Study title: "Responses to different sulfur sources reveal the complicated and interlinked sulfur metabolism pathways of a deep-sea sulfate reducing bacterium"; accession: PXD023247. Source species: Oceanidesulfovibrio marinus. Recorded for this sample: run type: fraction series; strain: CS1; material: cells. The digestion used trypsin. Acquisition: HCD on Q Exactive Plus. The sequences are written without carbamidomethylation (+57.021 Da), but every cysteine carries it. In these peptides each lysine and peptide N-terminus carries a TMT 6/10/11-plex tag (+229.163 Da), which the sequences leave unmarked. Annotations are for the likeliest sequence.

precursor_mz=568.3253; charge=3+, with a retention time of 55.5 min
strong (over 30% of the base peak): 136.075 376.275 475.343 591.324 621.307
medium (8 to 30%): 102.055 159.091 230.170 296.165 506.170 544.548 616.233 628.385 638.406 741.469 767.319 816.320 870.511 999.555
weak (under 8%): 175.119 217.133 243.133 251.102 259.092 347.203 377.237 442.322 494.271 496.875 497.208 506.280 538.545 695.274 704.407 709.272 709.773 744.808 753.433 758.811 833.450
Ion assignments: y1 at 175.119; y3 at 347.203; y4 at 494.271; y5 at 591.324; y5^2 at 296.165; y6 at 704.407; y7 at 833.450; b2 at 442.322; b4 at 628.385; b5 at 741.469; b6 at 870.511; b7 at 999.555; imm. E at 102.055; cleaved tag at 230.170
Ranking:
#1 VLGELEELPFATR (almost certain)
Mods: only the fixed ones
Monoisotopic mass: 1701.9504 Da
Precursor error: +2.1 ppm
Share of listed intensity explained: 36%
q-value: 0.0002
Observed mass: 1701.954 Da
Residues whose order the peaks leave open: V1-L2, G3-E4, A11-T12